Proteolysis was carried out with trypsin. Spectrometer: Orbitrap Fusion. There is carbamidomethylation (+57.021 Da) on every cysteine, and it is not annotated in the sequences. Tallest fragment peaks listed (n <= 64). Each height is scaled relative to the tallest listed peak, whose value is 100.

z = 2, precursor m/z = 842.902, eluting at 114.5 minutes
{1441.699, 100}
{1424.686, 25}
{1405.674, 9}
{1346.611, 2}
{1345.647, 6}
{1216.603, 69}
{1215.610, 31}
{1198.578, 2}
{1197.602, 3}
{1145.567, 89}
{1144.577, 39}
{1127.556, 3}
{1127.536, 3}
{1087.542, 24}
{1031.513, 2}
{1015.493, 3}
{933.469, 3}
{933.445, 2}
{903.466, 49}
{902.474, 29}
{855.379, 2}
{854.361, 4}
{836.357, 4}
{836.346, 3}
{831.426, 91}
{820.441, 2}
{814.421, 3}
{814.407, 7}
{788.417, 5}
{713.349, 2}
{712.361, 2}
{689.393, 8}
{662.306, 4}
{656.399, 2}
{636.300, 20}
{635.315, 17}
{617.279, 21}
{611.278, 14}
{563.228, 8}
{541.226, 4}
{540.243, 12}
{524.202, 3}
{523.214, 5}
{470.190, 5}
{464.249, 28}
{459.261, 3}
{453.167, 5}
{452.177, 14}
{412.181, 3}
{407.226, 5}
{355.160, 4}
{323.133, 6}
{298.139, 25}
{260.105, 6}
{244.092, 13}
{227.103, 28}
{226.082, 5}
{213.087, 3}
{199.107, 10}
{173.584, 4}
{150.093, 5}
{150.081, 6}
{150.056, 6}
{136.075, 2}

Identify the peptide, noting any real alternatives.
{"ENPEAGGQAPVGNGPYK": "99%"}

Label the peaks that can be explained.
407.226 = y3, 464.249 = y4, 635.315 = y6, 831.426 = y8, 902.474 = y9, 1087.542 = y11, 1144.577 = y12, 1215.610 = y13, 1441.699 = y15, 244.092 = b2, 470.190 = b4, 541.226 = b5, 854.361 = b9, 814.407 = y8-NH3, 1127.556 = y12-NH3, 1198.578 = y13-NH3, 1424.686 = y15-NH3, 712.361 = y15-H2O 2+, 226.082 = b2-H2O, 323.133 = b3-H2O, 452.177 = b4-H2O, 453.167 = b4-NH3, 523.214 = b5-H2O, 524.202 = b5-NH3, 836.357 = b9-H2O, 199.107 = internal-PE-CO, 227.103 = internal-PE, 298.139 = internal-PEA, 355.160 = internal-PEAG, 412.181 = internal-NPEA, 540.243 = internal-PEAGGQ, 136.075 = Y immonium

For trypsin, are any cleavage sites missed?
Missed cleavages: none.

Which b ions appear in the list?
b2, b4, b5 and b9.

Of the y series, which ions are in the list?
y3, y4, y6, y8, y9, y11, y12, y13 and y15.